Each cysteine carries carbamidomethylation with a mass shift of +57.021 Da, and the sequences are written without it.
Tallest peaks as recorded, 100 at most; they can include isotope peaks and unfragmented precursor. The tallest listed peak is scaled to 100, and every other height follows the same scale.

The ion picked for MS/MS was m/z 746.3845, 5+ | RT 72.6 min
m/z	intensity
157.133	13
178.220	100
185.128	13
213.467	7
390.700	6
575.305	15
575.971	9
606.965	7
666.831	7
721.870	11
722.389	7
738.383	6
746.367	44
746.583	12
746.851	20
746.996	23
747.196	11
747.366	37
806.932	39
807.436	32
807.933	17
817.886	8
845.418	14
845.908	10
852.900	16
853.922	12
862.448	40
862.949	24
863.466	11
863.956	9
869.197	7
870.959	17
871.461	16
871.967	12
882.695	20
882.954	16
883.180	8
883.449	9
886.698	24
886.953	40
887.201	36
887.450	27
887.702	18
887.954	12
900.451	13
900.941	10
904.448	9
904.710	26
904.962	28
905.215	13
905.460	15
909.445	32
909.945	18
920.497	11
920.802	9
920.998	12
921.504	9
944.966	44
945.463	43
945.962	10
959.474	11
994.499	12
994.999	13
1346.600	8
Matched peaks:
- 157.133: a2
- 185.128: b2
- 666.831: b12^2
- 721.870: y10^2
- 806.932: y12^2
- 807.436: y12^2 isotope
- 807.933: y12^2 2nd isotope
- 845.418: b15^2
- 862.448: b8-H2O
- 870.959: y13^2
- 871.461: y13^2 isotope
- 871.967: y13^2 2nd isotope
- 900.451: b16-H2O^2
- 900.941: b16-NH3^2
- 909.445: b16^2
- 909.945: b16^2 isotope
- 920.497: y14^2
- 920.998: y14^2 isotope
- 921.504: y14^2 2nd isotope
- 944.966: b17^2
- 945.463: b17^2 isotope
- 945.962: b17^2 2nd isotope
- 959.474: y7
- 994.499: b18^2
- 994.999: b18^2 isotope
Best hit: LAAQENRPVTDHLDEQAVQGLK[+114.0429]QIHQQLYDR
Probability: 90%
Formula: C159H255N51O53; Calculated mass: 3726.8826 Da; Precursor error: +0.9 ppm; Explained intensity: 39%; Protein's organism: Homo sapiens; Observed mass: 3726.886 Da; Stretches of unproven order: L1-A2, A3-H12, L13-E15, G20-L21, K22-I24, H25-R31

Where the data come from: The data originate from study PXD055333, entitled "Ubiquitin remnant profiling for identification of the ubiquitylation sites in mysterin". The sample material stems from Homo sapiens. The sample: strain: HEK293T; material: cells; genotype: mysterin RING finger and RZ finger mutant (H4014N/H4509A) overexpression; extract: K-ε-GG ubiquitin remnant peptide enrichment. Proteins were cut into peptides with trypsin. The measurements used Orbitrap Fusion Lumos as the mass spectrometer and HCD for fragmentation.